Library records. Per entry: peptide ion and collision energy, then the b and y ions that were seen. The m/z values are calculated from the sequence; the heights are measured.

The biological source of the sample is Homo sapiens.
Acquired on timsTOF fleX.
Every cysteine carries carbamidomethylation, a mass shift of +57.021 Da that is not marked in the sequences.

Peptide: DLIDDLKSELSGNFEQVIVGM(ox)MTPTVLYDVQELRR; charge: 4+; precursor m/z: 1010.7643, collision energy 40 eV
685.34 28 b6
800.47 63 y6
962.98 100 y16 2+
1012.52 83 y17 2+
1069.06 71 y18 2+
1118.60 91 y19 2+
1142.59 67 b10
1229.63 81 b11
1449.73 41 y25 2+

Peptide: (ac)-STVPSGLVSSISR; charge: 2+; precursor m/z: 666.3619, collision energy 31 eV
231.10 80 b2
684.36 38 b7
783.42 96 b8
1002.56 100 y10
1101.63 11 y11

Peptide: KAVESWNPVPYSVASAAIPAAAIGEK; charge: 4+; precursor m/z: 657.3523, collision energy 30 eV
330.19 38 y7 2+
378.72 8 y8 2+
435.26 14 y9 2+
808.41 100 b15 2+
808.44 42 y17 2+
869.51 71 y9
906.50 50 y19 2+
940.55 23 y10
1056.56 27 y21 2+
1169.65 22 y13